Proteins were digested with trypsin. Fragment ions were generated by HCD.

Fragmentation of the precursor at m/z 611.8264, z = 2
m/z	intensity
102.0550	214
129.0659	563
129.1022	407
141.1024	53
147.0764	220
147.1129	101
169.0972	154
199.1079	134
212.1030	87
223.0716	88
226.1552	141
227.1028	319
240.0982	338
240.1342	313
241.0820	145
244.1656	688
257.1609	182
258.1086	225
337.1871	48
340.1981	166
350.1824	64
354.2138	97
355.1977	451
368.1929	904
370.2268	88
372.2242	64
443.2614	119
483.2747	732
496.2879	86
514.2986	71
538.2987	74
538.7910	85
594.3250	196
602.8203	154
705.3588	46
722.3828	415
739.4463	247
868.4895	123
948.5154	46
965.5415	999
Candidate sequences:
1. EQPEKPAAQPK: firm
Modified residues: none
Calculated monoisotopic mass: 1221.6354 Da
Mass error: +2.4 ppm
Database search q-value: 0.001
Specificity: one end was not made by the enzyme
Fragment matches:
  147.11 y1 +K
  244.17 y2 +P
  372.22 y3 +Q
  443.26 y4 +A
  514.30 y5 +A
  739.45 y7 +KP
  370.23 y7++
  868.49 y8 +E
  965.54 y9 +P
  483.27 y9++
  258.11 b2 +EQ
  129.10 y1-H2O
  226.16 y2-H2O
  354.21 y3-H2O
  355.20 y3-NH3
  594.33 y6-NH3
  948.52 y9-NH3
  538.30 y10-H2O++
  538.79 y10-NH3++
  240.10 b2-H2O
  241.08 b2-NH3
  102.06 a1
  602.82 precursor-H2O++
  141.10 internal PA-CO
  169.10 internal PA
  199.11 internal PE-CO
  227.10 internal PE
  240.13 internal PAA
  368.19 internal PAAQ